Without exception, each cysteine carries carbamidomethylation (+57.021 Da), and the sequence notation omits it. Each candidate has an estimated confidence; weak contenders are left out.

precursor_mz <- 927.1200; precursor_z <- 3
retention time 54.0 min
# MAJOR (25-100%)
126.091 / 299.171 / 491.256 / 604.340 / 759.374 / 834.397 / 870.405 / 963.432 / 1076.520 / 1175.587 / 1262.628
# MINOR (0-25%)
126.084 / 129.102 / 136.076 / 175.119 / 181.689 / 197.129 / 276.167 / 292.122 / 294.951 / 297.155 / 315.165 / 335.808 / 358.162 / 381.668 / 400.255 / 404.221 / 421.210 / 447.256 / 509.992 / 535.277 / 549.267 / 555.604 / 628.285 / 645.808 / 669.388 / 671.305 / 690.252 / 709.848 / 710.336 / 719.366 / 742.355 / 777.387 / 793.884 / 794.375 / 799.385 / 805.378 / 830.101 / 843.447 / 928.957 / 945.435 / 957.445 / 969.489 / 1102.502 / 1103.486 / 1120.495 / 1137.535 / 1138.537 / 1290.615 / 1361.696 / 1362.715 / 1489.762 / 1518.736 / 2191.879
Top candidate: LEHQYAQSYK[Acetyl]QVSVLEDDLSQTR - almost certain, 99%
Monoisotopic mass: 2778.3461 Da
Precursor mass error: -2.8 ppm
Intensity explained: 76%
Bonds covered: 18 of 22
Residues the ladder does not order: L1-Y5
Peaks accounted for: 126.091 [immonium K(ac)-NH3], 136.076 [immonium Y], 175.119 [y_1], 276.167 [y_2], 297.155 [QVS-H2O internal], 299.171 [K[Acetyl]Q internal], 315.165 [QVS internal], 358.162 [LED internal], 404.221 [y_3], 421.210 [SYK[Acetyl] internal], 491.256 [y_4], 549.267 [QSYK[Acetyl] internal], 604.340 [y_5], 645.808 [b_10++], 671.305 [b_5], 709.848 [b_11++], 719.366 [y_6], 742.355 [b_6], 759.374 [b_12++], 793.884 [b_13-H2O++], 794.375 [b_13-NH3++], 834.397 [y_7], 870.405 [b_7], 945.435 [y_8-H2O], 957.445 [b_8], 963.432 [y_8], 1076.520 [y_9], 1102.502 [b_9-H2O], 1103.486 [b_9-NH3], 1120.495 [b_9], 1175.587 [y_10], 1262.628 [y_11], 1290.615 [b_10], 1361.696 [y_12], 1489.762 [y_13]

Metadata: Biological source: Homo sapiens. Cleaved with trypsin. Ions fragmented via HCD.